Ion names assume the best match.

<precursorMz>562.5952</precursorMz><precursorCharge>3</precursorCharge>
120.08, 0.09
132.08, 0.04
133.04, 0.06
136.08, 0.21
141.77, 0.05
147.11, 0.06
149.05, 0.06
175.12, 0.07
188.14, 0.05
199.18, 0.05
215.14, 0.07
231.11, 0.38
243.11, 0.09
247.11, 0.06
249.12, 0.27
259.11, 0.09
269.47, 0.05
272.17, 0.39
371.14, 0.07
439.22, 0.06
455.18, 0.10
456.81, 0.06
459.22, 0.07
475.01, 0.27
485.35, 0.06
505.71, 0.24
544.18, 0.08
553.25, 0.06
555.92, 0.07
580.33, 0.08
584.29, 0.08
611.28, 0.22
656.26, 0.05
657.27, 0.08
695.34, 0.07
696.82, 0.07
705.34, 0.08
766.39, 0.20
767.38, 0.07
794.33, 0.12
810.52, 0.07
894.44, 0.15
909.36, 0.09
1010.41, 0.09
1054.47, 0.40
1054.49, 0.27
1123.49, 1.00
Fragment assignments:
mz,ion
147.11,y1+
580.33,y4+
695.34,y5+
766.39,y6+
894.44,y7+
1054.47,y8+
584.29,y9++
705.34,y11++
439.22,y7-NH3++
696.82,y11-NH3++
259.11,b2-H2O+
249.12,a2+
120.08,F immonium
133.04,C(cam) immonium
136.08,Y immonium
Proposed peptide: EFNQIC[Carbamidomethyl]QADNYRK
Chance of being right: 0.99
Modifications: carbamidomethylation on C6 | Calculated mass: 1684.7628 Da | Error: +0.6 ppm | Intensity explained: 31% | Bonds covered: 8 of 12 | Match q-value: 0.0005

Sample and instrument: The study's record names Spodoptera frugiperda and Trichoplusia ni. Sample conditions: strain: High Five; material: cells; extract: tryptic peptides, high pH reversed-phase prefractionated; method: MaxQuant Andromeda peak list, HCD FTMS. The protease here was trypsin. The peak lists were processed by MaxQuant, which moves fragments of known charge to their 1+ m/z.